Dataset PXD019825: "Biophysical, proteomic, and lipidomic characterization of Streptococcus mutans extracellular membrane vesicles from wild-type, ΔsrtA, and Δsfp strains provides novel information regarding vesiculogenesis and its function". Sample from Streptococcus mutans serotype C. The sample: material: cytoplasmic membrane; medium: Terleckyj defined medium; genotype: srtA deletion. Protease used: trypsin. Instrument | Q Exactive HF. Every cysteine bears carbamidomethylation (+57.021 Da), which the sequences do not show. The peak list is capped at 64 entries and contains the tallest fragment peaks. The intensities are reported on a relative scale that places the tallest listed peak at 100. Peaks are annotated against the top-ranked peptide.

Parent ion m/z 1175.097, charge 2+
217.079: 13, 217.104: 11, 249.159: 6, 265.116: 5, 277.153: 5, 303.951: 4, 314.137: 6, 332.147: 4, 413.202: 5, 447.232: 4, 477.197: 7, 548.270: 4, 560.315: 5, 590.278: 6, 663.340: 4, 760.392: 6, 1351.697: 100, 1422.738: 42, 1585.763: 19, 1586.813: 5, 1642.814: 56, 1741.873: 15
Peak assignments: {"447.232": "y5", "560.315": "y6", "760.392": "y8", "1351.697": "y13", "1422.738": "y14", "1642.814": "y16", "1741.873": "y17", "277.153": "b2", "590.278": "b5-H2O", "249.159": "a2", "265.116": "internal YT"}
Suggested sequence: IYTETVGYAPAFYIAEIAGGSR
Match confidence: fairly confident, 90%
Molecular formula: C109H161N25O33
Theoretical neutral mass: 2348.1689 Da
Explained intensity: 75%
Cleavages seen: 8 of 21
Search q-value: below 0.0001
Observed mass: 2348.179 Da